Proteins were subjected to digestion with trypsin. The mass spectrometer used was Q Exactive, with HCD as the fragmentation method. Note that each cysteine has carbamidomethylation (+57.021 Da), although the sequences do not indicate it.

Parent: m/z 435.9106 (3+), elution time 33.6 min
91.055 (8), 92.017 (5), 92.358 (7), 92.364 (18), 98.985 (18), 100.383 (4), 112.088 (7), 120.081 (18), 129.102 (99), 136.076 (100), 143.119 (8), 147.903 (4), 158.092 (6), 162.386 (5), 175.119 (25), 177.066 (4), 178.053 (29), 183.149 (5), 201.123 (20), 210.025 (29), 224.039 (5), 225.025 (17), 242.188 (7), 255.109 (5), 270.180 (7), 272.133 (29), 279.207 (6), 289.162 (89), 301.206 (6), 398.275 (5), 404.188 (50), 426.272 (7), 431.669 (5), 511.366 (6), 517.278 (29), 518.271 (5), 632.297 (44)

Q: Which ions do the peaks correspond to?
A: {"136.076": "imm Y", "289.162": "y2+", "404.188": "y3+", "632.297": "y5+", "517.278": "y4+", "272.133": "y2-NH3+", "175.119": "y1+", "242.188": "b2+", "270.180": "int LGV", "112.088": "imm R-NH3", "158.092": "y1-NH3+", "511.366": "b5+", "398.275": "int KLGV"}

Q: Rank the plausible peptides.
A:
1) LKLGVYDIDNR	98%

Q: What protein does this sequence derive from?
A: Copine-3 (cpne1, A0A1S3L8E0), residues 75 to 85.